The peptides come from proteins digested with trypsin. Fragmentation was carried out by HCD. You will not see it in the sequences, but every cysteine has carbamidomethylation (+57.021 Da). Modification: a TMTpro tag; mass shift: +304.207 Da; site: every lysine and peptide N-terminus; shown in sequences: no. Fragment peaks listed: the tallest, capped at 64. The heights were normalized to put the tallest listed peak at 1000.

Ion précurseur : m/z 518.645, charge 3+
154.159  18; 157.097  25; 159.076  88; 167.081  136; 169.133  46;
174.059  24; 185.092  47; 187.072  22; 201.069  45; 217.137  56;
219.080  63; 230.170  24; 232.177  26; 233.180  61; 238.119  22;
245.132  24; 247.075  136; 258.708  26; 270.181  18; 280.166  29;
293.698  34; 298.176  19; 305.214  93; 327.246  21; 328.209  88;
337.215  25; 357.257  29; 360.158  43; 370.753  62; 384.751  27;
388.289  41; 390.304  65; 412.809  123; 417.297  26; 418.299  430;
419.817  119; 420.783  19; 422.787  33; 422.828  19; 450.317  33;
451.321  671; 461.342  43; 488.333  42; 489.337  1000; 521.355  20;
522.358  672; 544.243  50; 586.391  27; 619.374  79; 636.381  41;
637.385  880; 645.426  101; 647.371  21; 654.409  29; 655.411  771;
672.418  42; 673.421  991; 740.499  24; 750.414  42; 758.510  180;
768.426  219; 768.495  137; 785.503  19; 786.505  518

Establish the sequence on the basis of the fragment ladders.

For precursor m/z 518.645 and charge 3+: neutral mass 1552.913 Da.

y ions in order from the C-terminus, measured from water plus a proton (19.018):
y1 451.321: +432.303 = K(+304.21)
y2 522.358: +71.037 = A
y3 637.385: +115.027 = D
y4 768.426: +131.041 = M
The last y ion falls 785.49 short of MH+, which corresponds to an open gap

b ladder, starting at 1.007 for a proton, read from the N-terminus:
b1 418.299: +417.292 = L/I with the terminal +304.21
b2 489.337: +71.038 = A
b3 586.391: +97.054 = P
b4 673.421: +87.030 = S
b5 786.505: +113.084 = L/I

Calculated mass 1552.914 Da; matched peptide LAPSLMDAK. The steps do not tell L from I, so the letters chosen there are not shown by the ladders.

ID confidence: high
Labelled peaks: int. PS-CO (157.10), int. DA-CO (159.08), int. PS-H2O (167.08), int. PS (185.09), int. DA (187.07), int. LM-CO (217.14), int. MD-CO (219.08), int. LM (245.13), int. MD (247.08), int. PSL-H2O (280.17), int. PSL (298.18), cleaved tag (305.21), int. LMD (360.16), a1 (390.30), b1 (418.30), y1 (451.32), a2 (461.34), b2 (489.34), y2 (522.36), int. PSLMD (544.24), b3 (586.39), y3-H2O (619.37), y3 (637.39), a4 (645.43), b4-H2O (655.41), b4 (673.42), y4-H2O (750.41), a5 (758.51), y4 (768.43), b5-H2O (768.50), b5 (786.51)